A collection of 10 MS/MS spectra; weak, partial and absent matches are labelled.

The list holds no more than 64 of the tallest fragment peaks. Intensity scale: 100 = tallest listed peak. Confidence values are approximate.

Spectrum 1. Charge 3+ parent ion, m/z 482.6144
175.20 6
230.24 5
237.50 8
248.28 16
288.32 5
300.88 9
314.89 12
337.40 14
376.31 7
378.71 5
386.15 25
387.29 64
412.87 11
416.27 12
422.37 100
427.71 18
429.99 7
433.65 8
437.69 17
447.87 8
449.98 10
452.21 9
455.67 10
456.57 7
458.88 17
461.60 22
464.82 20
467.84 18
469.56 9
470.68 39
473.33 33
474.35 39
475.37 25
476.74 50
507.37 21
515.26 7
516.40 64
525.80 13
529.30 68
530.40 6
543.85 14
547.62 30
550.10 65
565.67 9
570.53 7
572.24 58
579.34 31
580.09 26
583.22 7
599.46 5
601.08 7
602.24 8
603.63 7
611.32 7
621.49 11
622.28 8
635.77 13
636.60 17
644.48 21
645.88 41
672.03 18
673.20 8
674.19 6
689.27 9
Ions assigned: -
First choice: unknown

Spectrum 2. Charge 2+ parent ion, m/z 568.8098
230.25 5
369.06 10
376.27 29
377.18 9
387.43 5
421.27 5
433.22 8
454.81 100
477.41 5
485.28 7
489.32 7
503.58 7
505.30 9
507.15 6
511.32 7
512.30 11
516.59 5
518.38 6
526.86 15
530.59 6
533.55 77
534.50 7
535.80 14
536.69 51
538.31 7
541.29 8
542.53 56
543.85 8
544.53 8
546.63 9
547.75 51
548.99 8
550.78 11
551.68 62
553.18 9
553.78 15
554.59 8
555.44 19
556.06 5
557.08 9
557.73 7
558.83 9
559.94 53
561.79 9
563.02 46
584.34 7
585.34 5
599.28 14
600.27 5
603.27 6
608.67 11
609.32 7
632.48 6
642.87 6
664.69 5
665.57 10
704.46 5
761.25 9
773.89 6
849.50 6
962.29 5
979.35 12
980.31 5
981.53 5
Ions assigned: -
First choice: unknown

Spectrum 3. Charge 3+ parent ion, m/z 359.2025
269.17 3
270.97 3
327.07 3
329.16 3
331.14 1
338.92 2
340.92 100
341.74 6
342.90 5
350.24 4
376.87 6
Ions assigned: -
First choice: unassigned

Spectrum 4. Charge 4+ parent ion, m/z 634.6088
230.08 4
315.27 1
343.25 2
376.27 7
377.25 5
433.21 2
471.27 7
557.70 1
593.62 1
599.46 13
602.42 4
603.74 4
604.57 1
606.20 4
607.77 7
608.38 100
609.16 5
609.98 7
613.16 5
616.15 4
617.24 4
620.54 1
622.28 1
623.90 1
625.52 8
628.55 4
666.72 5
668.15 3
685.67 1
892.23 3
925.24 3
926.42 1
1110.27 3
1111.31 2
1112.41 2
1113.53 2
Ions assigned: 376.27 -> y1 | 343.25 -> b1 | 471.27 -> y2-H2O | 602.42 -> y9-H2O++ | 628.55 -> a4
First choice: [TMT6plex]-LLLSTDSARQSRGEDTSLK[TMT6plex]
Probability: 60%

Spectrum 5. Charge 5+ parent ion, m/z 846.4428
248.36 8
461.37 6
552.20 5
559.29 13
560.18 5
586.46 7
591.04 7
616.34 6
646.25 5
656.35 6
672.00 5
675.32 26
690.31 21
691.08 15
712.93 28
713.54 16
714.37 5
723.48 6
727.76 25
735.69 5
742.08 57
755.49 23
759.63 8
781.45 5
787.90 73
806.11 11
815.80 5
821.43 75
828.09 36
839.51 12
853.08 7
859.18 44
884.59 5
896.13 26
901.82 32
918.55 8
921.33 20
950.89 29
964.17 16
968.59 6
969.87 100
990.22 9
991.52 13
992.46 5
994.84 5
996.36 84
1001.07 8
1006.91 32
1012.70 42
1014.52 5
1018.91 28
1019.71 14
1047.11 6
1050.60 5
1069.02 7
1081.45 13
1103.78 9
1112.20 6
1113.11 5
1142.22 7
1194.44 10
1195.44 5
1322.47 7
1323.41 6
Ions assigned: -
First choice: no peptide assigned

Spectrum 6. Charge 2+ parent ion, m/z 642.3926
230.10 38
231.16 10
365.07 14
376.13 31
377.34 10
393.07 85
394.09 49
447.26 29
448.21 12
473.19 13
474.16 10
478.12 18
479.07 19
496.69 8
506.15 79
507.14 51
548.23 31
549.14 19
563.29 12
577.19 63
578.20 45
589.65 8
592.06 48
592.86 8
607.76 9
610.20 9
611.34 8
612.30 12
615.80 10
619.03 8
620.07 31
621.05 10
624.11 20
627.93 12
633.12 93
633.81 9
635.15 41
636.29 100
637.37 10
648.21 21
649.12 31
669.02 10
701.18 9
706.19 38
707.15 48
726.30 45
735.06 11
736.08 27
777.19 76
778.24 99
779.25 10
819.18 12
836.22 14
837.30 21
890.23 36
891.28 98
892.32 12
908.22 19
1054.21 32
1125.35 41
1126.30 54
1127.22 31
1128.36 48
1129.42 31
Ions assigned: -
First choice: unknown

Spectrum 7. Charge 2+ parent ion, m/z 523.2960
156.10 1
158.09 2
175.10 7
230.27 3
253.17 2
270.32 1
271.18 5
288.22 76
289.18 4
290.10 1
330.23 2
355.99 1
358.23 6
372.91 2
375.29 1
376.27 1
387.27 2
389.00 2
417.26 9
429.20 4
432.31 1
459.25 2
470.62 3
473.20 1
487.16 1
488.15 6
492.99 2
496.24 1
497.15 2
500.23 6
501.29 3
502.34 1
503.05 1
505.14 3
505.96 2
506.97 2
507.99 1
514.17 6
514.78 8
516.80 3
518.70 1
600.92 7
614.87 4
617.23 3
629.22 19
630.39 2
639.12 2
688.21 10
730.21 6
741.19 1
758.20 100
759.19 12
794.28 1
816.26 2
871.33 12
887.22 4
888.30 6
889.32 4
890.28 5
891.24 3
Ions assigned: 175.10 -> y1 | 288.22 -> y2 | 417.26 -> y3 | 617.23 -> y5 | 688.21 -> y6 | 358.23 -> b1 | 429.20 -> b2 | 500.23 -> b3 | 629.22 -> b4 | 758.20 -> b5 | 871.33 -> b6 | 271.18 -> y2-NH3 | 630.39 -> b4 isotope | 759.19 -> b5 isotope
First choice: [TMT6plex]-QAAEEIR
Probability: 80%

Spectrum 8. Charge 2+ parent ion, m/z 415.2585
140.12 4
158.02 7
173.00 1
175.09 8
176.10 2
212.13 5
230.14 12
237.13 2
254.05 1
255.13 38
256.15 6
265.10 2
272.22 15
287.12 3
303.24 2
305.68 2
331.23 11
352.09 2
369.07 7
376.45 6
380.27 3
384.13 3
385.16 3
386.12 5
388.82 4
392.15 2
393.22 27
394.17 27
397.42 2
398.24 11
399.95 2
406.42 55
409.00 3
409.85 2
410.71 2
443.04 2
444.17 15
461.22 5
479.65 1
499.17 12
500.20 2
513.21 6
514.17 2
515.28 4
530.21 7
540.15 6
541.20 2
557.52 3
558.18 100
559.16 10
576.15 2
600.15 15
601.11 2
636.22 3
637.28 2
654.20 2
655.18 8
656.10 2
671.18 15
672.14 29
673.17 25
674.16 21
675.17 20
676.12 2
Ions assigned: -
First choice: no reliable match

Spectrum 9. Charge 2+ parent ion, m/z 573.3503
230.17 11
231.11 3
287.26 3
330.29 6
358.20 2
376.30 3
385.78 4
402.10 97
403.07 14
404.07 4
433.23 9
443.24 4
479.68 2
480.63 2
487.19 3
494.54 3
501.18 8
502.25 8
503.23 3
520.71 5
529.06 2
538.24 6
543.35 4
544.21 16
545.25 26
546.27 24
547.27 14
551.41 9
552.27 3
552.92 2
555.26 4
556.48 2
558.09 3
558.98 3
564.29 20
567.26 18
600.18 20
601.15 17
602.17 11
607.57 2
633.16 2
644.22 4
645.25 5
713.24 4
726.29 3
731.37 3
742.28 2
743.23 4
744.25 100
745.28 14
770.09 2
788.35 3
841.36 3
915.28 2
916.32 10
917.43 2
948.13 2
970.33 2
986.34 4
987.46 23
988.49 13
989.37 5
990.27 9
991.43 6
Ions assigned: 376.30 -> y1 | 433.23 -> y2 | 546.27 -> y3 | 744.25 -> y5 | 402.10 -> b2 | 600.18 -> b4 | 713.24 -> b5 | 358.20 -> y1-H2O | 726.29 -> y5-H2O | 841.36 -> y6-H2O | 564.29 -> p-H2O++ | 403.07 -> b2 isotope | 745.28 -> y5 isotope
First choice: [TMT6plex]-GDPTLGK[TMT6plex]
Probability: 50%

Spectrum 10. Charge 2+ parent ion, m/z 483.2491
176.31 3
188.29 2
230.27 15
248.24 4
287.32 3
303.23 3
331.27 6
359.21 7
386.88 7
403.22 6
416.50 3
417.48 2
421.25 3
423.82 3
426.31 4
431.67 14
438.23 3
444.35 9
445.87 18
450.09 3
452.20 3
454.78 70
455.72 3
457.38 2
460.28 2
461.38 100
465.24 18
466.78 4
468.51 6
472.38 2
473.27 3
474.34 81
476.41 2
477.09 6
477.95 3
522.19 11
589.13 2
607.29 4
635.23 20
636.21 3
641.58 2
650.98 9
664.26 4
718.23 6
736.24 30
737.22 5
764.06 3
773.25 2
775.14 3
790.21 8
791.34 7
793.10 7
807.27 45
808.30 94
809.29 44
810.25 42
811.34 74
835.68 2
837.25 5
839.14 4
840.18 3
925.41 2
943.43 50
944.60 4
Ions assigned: -
First choice: not identified

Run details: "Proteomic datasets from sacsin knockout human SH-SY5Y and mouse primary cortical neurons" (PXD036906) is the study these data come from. In terms of species, the sample is from Mus musculus. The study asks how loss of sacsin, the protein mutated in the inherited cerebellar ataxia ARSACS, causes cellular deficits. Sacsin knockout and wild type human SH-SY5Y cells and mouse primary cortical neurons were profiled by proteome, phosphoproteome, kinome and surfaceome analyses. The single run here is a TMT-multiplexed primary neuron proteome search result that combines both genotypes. Proteolysis: trypsin. Tandem mass spectra were obtained by CID. MS2 resolution: low (0.5 m/z tolerance).